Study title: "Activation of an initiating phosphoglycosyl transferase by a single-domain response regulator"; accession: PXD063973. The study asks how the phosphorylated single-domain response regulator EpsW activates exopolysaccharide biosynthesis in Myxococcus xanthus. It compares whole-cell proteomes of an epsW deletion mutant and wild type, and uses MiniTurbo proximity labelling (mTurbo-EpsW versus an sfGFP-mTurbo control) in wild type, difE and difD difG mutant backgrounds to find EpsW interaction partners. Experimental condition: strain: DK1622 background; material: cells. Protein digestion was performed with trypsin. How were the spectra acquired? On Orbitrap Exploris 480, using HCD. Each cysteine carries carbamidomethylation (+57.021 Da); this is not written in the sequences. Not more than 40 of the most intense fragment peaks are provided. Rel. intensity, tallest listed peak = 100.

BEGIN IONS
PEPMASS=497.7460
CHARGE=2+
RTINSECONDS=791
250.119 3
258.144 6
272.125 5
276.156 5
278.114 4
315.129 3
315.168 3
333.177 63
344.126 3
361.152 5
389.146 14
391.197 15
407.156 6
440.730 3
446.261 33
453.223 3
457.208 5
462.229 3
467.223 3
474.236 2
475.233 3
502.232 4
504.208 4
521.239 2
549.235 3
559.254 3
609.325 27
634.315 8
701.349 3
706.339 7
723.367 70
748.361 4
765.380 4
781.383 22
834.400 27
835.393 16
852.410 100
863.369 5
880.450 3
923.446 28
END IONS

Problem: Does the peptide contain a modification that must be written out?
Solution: No, none to report.

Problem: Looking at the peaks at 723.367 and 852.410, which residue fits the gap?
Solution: The distance between the peaks is 129.043, which fits the residue mass of glutamate (E), 129.043.

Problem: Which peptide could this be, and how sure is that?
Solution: {"AAENYLGEK": "very strong"}

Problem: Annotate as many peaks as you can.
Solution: [(276.156, "y2"), (333.177, "y3"), (446.261, "y4"), (609.325, "y5"), (723.367, "y6"), (852.410, "y7"), (923.446, "y8"), (462.229, "y8(2+)"), (272.125, "b3"), (549.235, "b5"), (258.144, "y2-18"), (315.168, "y3-18"), (706.339, "y6-17"), (834.400, "y7-18"), (453.223, "y8-18(2+)"), (521.239, "a5"), (250.119, "internal NY-28"), (278.114, "internal NY"), (315.129, "internal AEN"), (389.146, "internal ENY-18"), (391.197, "internal NYL"), (407.156, "internal ENY")]

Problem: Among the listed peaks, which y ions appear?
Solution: y2, y3, y4, y5, y6, y7 and y8.

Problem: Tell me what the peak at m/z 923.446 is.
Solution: The signal at m/z 923.446 is annotated y8: the last 8 residues (AENYLGEK), charge 1+.

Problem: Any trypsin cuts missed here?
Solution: No missed cleavages.